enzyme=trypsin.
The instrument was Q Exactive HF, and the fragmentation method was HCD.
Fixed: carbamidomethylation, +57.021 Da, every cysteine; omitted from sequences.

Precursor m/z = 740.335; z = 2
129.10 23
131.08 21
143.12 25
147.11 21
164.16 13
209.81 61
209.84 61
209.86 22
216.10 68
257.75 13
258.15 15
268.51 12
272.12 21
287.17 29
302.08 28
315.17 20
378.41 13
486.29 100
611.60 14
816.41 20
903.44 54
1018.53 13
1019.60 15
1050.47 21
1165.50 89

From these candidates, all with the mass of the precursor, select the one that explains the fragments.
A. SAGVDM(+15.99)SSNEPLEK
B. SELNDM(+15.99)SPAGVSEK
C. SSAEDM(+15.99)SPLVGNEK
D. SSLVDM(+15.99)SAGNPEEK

A
Matching b and y ions: 7 for A, 1 for B, 1 for C and 1 for D.

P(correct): 99%
What each peak is: 129.10 y1-H2O | 131.08 a2 | 147.11 y1 | 216.10 b3 | 258.15 y2-H2O | 272.12 int. GVD | 486.29 y4 | 816.41 y7 | 903.44 y8 | 1050.47 y9 | 1165.50 y10